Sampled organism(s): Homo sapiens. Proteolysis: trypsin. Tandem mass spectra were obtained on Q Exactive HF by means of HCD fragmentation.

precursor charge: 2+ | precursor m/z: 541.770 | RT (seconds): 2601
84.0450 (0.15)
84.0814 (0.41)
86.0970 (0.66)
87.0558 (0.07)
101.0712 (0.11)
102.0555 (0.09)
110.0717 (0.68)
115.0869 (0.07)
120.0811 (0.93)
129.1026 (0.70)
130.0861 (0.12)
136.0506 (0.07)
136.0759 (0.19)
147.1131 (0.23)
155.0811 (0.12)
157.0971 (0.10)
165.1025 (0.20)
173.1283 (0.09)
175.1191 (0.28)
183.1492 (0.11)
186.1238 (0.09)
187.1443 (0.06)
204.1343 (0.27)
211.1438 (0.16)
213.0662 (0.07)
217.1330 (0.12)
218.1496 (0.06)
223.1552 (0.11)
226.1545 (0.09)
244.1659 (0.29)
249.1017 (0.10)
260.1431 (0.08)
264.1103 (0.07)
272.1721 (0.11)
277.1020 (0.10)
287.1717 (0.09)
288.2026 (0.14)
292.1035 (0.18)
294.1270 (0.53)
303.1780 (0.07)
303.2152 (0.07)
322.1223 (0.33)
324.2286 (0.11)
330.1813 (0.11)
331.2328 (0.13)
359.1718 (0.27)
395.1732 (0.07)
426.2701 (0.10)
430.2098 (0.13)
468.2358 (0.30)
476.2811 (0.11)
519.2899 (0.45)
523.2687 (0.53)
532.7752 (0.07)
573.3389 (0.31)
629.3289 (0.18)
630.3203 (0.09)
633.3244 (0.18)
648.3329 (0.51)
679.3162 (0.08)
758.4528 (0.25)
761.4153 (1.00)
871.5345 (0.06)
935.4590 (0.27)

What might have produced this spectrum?
FC(pam)LESERK
Confidence: very likely

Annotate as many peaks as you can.
* 84.0450 = E-H2O immonium
* 84.0814 = K-NH3 immonium
* 86.0970 = L/I immonium
* 102.0555 = E immonium
* 120.0811 = F immonium
* 129.1026 = y(1)-H2O
* 130.0861 = y(1)-NH3
* 147.1131 = y(1)
* 294.1270 = a(2)
* 303.2152 = y(2)
* 322.1223 = b(2)
* 468.2358 = y(7) 2+
* 519.2899 = y(4)
* 630.3203 = y(5)-H2O
* 648.3329 = y(5)
* 761.4153 = y(6)
* 935.4590 = y(7)

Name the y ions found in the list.
y1, y2, y4, y5, y6 and y7.

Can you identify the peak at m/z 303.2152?
m/z 303.2152 is y(2): the last 2 residues (RK), charge 1+.

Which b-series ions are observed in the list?
b2.

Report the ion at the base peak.
m/z 761.4153 is due to y(6), that is, the last 6 residues (LESERK), charge 1+.